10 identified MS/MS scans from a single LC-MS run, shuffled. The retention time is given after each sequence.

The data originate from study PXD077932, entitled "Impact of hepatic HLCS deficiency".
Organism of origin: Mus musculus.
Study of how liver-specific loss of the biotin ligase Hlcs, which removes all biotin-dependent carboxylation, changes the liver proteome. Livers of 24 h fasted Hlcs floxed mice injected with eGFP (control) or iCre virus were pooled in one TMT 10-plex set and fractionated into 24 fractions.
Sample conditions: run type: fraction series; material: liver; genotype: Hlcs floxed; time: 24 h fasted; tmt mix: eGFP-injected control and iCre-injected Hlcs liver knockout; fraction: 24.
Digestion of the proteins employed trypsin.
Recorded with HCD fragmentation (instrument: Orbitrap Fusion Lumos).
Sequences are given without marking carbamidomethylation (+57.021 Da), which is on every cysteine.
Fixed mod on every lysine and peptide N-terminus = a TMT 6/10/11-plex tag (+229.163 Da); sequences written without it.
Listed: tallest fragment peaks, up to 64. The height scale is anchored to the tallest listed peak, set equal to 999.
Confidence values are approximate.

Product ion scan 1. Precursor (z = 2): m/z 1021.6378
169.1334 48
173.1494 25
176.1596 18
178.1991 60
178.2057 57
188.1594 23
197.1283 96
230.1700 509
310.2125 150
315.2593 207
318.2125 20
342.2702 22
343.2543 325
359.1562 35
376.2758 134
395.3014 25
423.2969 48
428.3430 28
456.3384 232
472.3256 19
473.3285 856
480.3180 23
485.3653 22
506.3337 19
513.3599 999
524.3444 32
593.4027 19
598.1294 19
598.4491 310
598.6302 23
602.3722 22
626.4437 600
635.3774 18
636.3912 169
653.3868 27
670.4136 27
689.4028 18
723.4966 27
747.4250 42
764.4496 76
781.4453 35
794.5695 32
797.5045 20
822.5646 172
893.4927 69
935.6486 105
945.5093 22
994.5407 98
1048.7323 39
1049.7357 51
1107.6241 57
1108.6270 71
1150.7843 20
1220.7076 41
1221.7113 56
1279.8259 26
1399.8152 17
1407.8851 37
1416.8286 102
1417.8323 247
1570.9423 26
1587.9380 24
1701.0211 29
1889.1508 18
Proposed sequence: ILGIPVIITEQYPK - 99%
Peak assignments:
- internal PV-CO, 169.1334
- internal PV, 197.1283
- whole tag, 230.1700
- internal IPV, 310.2125
- a1, 315.2593
- b1, 343.2543
- internal TEQ, 359.1562
- y1, 376.2758
- internal IPVI, 423.2969
- a2, 428.3430
- b2, 456.3384
- y2, 473.3285
- a3, 485.3653
- b3, 513.3599
- internal PVIIT, 524.3444
- a4, 598.4491
- b4, 626.4437
- y3, 636.3912
- internal PVIITE, 653.3868
- b5, 723.4966
- y4-NH3, 747.4250
- y4, 764.4496
- a6, 794.5695
- b6, 822.5646
- y5, 893.4927
- b7, 935.6486
- y6, 994.5407
- b8, 1048.7323
- b8 13C, 1049.7357
- y7, 1107.6241
- y7 13C, 1108.6270
- y8, 1220.7076
- y8 13C, 1221.7113
- y10-NH3, 1399.8152
- y10, 1416.8286
Eluted at 75.3 min

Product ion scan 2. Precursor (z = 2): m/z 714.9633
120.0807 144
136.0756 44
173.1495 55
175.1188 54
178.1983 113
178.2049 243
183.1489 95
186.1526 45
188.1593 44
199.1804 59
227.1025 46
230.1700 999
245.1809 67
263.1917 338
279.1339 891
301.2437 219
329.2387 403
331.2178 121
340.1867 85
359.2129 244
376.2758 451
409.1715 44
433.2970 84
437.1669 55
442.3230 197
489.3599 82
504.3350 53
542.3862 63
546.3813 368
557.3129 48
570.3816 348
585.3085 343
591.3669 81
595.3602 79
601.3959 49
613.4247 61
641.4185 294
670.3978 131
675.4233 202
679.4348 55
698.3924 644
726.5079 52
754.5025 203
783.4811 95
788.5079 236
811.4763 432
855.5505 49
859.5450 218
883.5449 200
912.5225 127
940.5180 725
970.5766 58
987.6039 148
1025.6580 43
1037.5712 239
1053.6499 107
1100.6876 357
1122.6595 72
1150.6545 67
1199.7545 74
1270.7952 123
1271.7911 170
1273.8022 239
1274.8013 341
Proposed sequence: VLQALEGLK - 99%
Peak assignments:
- whole tag, 230.1700
- a1, 301.2437
- b1, 329.2387
- y1, 376.2758
- b2, 442.3230
- y2, 489.3599
- a3, 542.3862
- y3, 546.3813
- b3, 570.3816
- a4, 613.4247
- b4, 641.4185
- y4, 675.4233
- a5, 726.5079
- b5, 754.5025
- y5, 788.5079
- a6, 855.5505
- y6, 859.5450
- b6, 883.5449
- y7-NH3, 970.5766
- y7, 987.6039
- a8, 1025.6580
- b8, 1053.6499
- y8, 1100.6876
Eluted at 70.7 min

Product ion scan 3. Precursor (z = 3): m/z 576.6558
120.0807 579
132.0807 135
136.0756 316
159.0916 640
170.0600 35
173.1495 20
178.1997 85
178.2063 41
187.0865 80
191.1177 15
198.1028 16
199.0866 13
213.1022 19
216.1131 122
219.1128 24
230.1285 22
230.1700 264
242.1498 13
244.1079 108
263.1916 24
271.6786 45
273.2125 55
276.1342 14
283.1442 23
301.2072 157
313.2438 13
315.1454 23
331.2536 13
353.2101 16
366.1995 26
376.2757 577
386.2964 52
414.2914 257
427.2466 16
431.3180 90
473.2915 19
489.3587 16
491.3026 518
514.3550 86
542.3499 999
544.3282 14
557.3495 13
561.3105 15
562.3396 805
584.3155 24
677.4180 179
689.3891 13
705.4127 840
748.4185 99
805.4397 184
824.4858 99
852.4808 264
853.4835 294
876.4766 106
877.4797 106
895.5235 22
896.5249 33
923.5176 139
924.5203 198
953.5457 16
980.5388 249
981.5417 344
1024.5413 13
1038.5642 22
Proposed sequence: ALQYFAGWADK - 99%
Peak assignments:
- Imm-F, 120.0807
- Imm-Y, 136.0756
- Imm-W, 159.0916
- internal FA-CO, 191.1177
- internal GW-CO, 216.1131
- internal FA, 219.1128
- whole tag, 230.1700
- internal LQ, 242.1498
- internal GW, 244.1079
- a1, 273.2125
- internal FAG, 276.1342
- b1, 301.2072
- internal AGW, 315.1454
- y4-NH3^2, 366.1995
- y1, 376.2757
- a2, 386.2964
- b2, 414.2914
- y2-H2O, 473.2915
- y2, 491.3026
- a3, 514.3550
- b3, 542.3499
- y3-H2O, 544.3282
- y3, 562.3396
- a4, 677.4180
- b4, 705.4127
- y4, 748.4185
- y5, 805.4397
- a5, 824.4858
- b5, 852.4808
- y6, 876.4766
- y6 13C, 877.4797
- a6, 895.5235
- b6, 923.5176
- b7, 980.5388
Eluted at 70.5 min

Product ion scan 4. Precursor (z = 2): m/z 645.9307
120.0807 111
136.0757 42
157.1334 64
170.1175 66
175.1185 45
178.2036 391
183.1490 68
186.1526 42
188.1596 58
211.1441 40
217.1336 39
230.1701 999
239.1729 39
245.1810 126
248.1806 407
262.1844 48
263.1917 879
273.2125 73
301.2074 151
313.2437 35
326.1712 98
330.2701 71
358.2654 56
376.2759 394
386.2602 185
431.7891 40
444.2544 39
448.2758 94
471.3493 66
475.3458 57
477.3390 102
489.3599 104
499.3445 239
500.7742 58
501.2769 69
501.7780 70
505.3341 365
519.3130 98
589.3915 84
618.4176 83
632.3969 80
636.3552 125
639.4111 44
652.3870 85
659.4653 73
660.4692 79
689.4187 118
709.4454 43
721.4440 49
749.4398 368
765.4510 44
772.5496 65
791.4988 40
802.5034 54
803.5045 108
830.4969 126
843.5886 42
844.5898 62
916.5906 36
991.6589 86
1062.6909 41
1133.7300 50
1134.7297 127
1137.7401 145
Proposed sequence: AFALGILK - 99%
Peak assignments:
- Imm-F, 120.0807
- whole tag, 230.1701
- a1, 273.2125
- b1, 301.2074
- y1-H2O, 358.2654
- y1, 376.2759
- b2, 448.2758
- y2-H2O, 471.3493
- y2, 489.3599
- b3, 519.3130
- b4, 632.3969
- y4, 659.4653
- b5, 689.4187
- y5, 772.5496
- b6, 802.5034
- y6, 843.5886
Eluted at 68.6 min

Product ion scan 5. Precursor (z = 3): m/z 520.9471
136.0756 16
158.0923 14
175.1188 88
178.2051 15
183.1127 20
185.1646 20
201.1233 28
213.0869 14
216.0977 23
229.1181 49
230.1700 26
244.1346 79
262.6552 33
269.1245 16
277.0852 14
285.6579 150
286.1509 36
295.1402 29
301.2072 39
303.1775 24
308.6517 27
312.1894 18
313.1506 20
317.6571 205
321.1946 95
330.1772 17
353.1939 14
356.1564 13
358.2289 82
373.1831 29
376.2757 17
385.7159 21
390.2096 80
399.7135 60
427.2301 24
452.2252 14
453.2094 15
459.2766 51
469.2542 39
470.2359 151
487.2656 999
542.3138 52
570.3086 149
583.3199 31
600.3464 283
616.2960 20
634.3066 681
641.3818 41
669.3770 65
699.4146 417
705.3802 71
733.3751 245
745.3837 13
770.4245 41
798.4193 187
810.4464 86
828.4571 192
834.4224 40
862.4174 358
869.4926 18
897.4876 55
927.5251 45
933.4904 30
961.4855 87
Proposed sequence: AGEM[+15.9949]VEVLPSQR - 99%
Peak assignments:
- y1-NH3, 158.0923
- y1, 175.1188
- internal VE-CO, 201.1233
- internal SQ, 216.0977
- internal VE, 229.1181
- whole tag, 230.1700
- y4^2, 244.1346
- internal EM[+15.9949], 277.0852
- y2-NH3, 286.1509
- internal PSQ-H2O, 295.1402
- b1, 301.2072
- y2, 303.1775
- internal PSQ, 313.1506
- b2, 358.2289
- y3-NH3, 373.1831
- y3, 390.2096
- a3, 459.2766
- y4-H2O, 469.2542
- y4-NH3, 470.2359
- b4-CH4SO, 570.3086
- y5-NH3, 583.3199
- y5, 600.3464
- b4-H2O, 616.2960
- b4, 634.3066
- b5-CH4SO, 669.3770
- y6, 699.4146
- a5, 705.3802
- b5, 733.3751
- b6-CH4SO, 798.4193
- y7-H2O, 810.4464
- y7, 828.4571
- a6, 834.4224
- b6, 862.4174
- b7-CH4SO, 897.4876
- y8, 927.5251
- a7, 933.4904
- b7, 961.4855
Eluted at 42.7 min

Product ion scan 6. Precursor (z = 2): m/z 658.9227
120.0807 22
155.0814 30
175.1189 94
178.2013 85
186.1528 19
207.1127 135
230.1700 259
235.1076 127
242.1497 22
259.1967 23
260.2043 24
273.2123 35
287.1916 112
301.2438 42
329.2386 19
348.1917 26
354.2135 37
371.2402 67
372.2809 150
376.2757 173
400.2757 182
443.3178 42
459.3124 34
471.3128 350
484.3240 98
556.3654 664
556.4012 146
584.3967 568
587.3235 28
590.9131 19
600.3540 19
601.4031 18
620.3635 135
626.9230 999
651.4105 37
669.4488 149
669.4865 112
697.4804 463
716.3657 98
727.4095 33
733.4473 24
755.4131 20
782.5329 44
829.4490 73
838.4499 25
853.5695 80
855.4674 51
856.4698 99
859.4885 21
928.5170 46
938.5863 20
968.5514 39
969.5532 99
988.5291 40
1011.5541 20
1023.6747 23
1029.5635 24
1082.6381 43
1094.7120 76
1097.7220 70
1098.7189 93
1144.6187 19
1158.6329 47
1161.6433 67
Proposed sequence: GIAIIPM[+15.9949]K - 99%
Peak assignments:
- whole tag, 230.1700
- a1, 259.1967
- b1, 287.1916
- a2, 372.2809
- y1, 376.2757
- b2, 400.2757
- a3, 443.3178
- y2-CH4SO, 459.3124
- b3, 471.3128
- y3-CH4SO, 556.3654
- a4, 556.4012
- b4, 584.3967
- y3, 620.3635
- p-CH4SO^2, 626.9230
- y4-CH4SO, 669.4488
- a5, 669.4865
- b5, 697.4804
- y4, 733.4473
- y5-CH4SO, 782.5329
- y6-CH4SO, 853.5695
Eluted at 58.0 min

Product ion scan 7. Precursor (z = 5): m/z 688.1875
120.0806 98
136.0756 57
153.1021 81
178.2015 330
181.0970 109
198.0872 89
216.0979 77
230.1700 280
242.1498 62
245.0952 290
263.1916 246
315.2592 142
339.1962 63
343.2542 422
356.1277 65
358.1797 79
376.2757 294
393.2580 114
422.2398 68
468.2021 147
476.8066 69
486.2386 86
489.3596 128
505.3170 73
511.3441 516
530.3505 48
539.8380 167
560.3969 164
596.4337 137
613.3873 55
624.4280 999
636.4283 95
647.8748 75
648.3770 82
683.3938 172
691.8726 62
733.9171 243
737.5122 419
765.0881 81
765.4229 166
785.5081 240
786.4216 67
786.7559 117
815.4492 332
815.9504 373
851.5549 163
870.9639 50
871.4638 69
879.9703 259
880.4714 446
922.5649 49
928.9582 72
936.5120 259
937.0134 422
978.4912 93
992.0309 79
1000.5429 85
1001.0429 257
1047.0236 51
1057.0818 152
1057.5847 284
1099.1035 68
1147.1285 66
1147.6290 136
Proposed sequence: IPALLNTQPM[+15.9949]LQLEYTATDRHPQALK - 99%
Peak assignments:
- Imm-Y, 136.0756
- internal NT-H2O, 198.0872
- internal NT, 216.0979
- whole tag, 230.1700
- internal LQ, 242.1498
- internal PM[+15.9949], 245.0952
- a1, 315.2592
- b1, 343.2542
- internal PM[+15.9949]L, 358.1797
- y1, 376.2757
- y5^2, 393.2580
- internal QPM[+15.9949]L, 486.2386
- y2, 489.3596
- b3, 511.3441
- y7^2, 539.8380
- y3, 560.3969
- a4, 596.4337
- b4, 624.4280
- y9^2, 647.8748
- y9^2 13C, 648.3770
- y10^2, 683.3938
- y11^2, 733.9171
- b5, 737.5122
- y5, 785.5081
- y18^3, 786.4216
- y18^3 13C, 786.7559
- y12^2, 815.4492
- y12^2 13C, 815.9504
- b6, 851.5549
- y13-H2O^2, 870.9639
- y13-NH3^2, 871.4638
- y13^2, 879.9703
- y13^2 13C, 880.4714
- y6, 922.5649
- y14^2, 936.5120
- y14^2 13C, 937.0134
- y15-NH3^2, 992.0309
- y15^2, 1000.5429
- y16^2, 1057.0818
- y16^2 13C, 1057.5847
Eluted at 65.0 min

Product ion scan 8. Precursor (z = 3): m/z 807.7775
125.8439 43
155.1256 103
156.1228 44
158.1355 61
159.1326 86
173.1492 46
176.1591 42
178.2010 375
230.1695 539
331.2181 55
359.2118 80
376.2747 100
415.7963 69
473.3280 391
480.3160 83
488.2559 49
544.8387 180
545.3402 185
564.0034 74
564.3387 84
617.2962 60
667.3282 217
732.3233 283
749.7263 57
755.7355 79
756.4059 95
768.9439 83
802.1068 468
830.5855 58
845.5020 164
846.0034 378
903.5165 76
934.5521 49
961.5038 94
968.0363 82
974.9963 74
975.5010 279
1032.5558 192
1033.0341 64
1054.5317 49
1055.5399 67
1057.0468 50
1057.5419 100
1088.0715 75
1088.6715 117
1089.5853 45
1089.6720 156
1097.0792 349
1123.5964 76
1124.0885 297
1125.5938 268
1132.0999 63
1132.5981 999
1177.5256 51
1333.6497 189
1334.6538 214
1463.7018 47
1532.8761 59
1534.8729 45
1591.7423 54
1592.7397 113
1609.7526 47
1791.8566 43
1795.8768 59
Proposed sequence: EEEDKEDEEKPK - 99%
Peak assignments:
- whole tag, 230.1695
- a1, 331.2181
- b1, 359.2118
- y1, 376.2747
- y3^2, 415.7963
- y2, 473.3280
- y4^2, 480.3160
- b2, 488.2559
- y5^2, 544.8387
- y5^2 13C, 545.3402
- b3, 617.2962
- b7^2, 667.3282
- b4, 732.3233
- p-NH3^3, 802.1068
- y3, 830.5855
- y8^2, 845.5020
- b10^2, 974.9963
- y5, 1088.6715
- b5, 1089.5853
- y5 13C, 1089.6720
- b7, 1333.6497
- b7 13C, 1334.6538
- b9, 1591.7423
Eluted at 32.8 min

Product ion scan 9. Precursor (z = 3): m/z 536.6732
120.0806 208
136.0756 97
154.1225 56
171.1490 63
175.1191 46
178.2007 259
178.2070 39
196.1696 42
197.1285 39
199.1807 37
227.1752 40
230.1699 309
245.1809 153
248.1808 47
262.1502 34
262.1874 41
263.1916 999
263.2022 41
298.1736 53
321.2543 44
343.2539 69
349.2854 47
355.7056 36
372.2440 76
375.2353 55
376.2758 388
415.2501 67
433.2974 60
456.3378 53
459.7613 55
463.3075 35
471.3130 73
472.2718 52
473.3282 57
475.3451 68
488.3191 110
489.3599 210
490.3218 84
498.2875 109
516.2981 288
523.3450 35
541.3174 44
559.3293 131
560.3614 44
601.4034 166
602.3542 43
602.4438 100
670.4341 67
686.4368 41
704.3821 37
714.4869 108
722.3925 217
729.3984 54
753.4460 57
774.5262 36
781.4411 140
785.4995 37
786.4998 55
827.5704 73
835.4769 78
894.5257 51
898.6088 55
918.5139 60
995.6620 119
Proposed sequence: GGATPPALLLLLSR - 99%
Peak assignments:
- y1, 175.1191
- whole tag, 230.1699
- y2, 262.1502
- y3, 375.2353
- b3, 415.2501
- y4, 488.3191
- b4-H2O, 498.2875
- b4, 516.2981
- y5, 601.4034
- y6, 714.4869
- a7, 753.4460
- b7, 781.4411
- y7, 827.5704
- b8, 894.5257
- y8, 898.6088
- y9, 995.6620
Eluted at 76.1 min

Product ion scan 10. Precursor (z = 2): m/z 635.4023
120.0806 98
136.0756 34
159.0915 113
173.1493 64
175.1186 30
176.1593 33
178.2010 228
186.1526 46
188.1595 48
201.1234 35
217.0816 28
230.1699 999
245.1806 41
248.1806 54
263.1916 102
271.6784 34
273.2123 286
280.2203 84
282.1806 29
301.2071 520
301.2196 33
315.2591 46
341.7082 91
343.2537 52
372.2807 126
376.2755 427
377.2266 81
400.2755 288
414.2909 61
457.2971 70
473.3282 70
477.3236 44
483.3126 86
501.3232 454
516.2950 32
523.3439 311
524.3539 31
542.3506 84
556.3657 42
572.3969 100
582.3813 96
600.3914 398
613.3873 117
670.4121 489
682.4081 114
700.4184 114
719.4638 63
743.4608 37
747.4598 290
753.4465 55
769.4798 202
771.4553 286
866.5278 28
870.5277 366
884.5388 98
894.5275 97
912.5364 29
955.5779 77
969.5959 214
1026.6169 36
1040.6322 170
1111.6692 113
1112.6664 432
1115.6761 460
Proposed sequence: AVTVFFK - 99%
Peak assignments:
- Imm-F, 120.0806
- internal VT, 201.1234
- whole tag, 230.1699
- a1, 273.2123
- b1, 301.2071
- a2, 372.2807
- y1, 376.2755
- b2, 400.2755
- a3, 473.3282
- b3-H2O, 483.3126
- b3, 501.3232
- y2, 523.3439
- a4, 572.3969
- b4-H2O, 582.3813
- b4, 600.3914
- y3, 670.4121
- a5, 719.4638
- b5, 747.4598
- y4, 769.4798
- a6, 866.5278
- y5, 870.5277
- b6, 894.5275
- y6, 969.5959
Eluted at 64.7 min